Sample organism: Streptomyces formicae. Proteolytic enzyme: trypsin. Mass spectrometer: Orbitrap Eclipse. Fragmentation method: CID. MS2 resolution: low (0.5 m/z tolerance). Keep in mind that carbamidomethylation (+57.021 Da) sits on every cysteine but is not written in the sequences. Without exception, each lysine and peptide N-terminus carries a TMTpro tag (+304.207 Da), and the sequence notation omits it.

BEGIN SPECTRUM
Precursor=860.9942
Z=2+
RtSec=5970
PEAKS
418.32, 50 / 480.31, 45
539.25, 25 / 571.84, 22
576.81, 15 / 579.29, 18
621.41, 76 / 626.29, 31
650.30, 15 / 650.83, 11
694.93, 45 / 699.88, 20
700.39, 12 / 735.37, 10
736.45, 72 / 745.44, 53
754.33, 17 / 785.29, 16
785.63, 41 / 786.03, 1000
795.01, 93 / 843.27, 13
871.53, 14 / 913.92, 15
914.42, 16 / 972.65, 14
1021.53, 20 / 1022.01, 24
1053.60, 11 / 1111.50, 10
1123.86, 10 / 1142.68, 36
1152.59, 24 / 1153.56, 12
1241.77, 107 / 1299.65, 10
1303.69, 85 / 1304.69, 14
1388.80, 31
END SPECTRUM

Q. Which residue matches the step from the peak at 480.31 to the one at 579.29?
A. It works out to 98.98, which fits valine (V) (residue mass 99.07).

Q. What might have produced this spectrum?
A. IPQEVTGLVFTVN (high, 99%)

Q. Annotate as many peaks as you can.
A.
1241.77: b9
1303.69: y12
418.32: b1
480.31: y4
1142.68: b8
1388.80: b10
626.29: b3-NH3
579.29: y5
871.53: b5
1304.69: y12 isotope

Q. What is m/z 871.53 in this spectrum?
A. The ion b5 accounts for m/z 871.53: the first 5 residues (IPQEV), charge 1+.

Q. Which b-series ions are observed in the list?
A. b1, b5, b8, b9 and b10.

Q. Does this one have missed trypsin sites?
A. No.